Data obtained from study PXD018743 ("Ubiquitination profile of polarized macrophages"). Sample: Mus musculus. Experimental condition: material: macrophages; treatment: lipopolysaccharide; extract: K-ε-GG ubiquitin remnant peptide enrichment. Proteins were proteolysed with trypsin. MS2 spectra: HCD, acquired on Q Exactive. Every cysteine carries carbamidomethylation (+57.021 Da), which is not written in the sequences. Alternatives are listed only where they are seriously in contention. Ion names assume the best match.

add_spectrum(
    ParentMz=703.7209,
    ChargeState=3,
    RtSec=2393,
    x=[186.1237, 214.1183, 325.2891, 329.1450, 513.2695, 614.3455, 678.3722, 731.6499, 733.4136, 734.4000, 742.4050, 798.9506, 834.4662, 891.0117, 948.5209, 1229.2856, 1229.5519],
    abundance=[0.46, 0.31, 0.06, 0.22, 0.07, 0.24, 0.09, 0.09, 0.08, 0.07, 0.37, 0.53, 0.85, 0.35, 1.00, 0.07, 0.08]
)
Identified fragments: 614.3455 (y10^2), 678.3722 (y11^2), 742.4050 (y12^2), 798.9506 (y13^2), 834.4662 (y14^2), 891.0117 (y15^2), 948.5209 (y16^2), 214.1183 (b2), 329.1450 (b3), 513.2695 (b5), 186.1237 (a2)
Putative peptide: NVDLAIQQGK[+114.0429]QRPTGLTR
P(correct): 0.90
Elemental formula: C88H153N31O29; Theoretical neutral mass: 2108.1450 Da; Precursor error: -2.0 ppm; Intensity explained: 91%; Cleavages seen: 7 of 17; Protein match: DmX-like protein 1 (Dmxl1, Q6PNC0); Location: 552-569; Organism: Mus musculus; Precursor neutral mass: 2108.141 Da; Residues whose order the peaks leave open: N1-V2, G9-R18